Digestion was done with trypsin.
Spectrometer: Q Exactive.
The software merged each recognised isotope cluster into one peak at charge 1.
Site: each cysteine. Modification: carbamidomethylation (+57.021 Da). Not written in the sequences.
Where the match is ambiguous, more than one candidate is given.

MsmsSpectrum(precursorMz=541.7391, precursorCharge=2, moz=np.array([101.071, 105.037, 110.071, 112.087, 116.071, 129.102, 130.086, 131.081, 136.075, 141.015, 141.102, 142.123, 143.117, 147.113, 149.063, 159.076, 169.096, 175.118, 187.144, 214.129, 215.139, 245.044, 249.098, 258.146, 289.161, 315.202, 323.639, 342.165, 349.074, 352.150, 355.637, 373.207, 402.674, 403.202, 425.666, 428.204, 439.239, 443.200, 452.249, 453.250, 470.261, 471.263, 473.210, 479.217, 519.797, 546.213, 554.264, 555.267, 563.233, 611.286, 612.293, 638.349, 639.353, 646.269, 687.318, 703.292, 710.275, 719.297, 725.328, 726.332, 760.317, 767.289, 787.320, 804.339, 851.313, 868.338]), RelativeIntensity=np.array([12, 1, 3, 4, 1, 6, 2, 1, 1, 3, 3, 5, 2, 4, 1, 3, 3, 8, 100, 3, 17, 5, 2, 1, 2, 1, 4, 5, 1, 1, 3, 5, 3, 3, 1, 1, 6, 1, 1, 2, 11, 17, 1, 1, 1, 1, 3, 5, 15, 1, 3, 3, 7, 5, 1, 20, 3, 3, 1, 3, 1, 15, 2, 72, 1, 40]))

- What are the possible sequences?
  1. TITGM[+15.9949]CNNR | confident

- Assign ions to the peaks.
  112.087 imm. R-NH3 | 131.081 int TG-CO | 159.076 int TG | 175.118 y1+ | 187.144 a2+ | 215.139 b2+ | 289.161 y2+ | 323.639 y5-CH4SO++ | 355.637 y5++ | 373.207 b4+ | 403.202 y3+ | 425.666 y7-H2O++ | 563.233 y4+ | 646.269 y5-CH4SO+ | 703.292 y6-CH4SO+ | 710.275 y5+ | 767.289 y6+ | 804.339 y7-CH4SO+ | 851.313 y7-NH3+ | 868.338 y7+

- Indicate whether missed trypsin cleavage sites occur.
  None were missed.

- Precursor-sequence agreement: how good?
  The theoretical value, m/z 541.7395, yields a relative error of -0.8 ppm.

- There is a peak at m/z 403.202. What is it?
  At m/z 403.202: y3+, corresponding to the last 3 residues (NNR), charge 1+.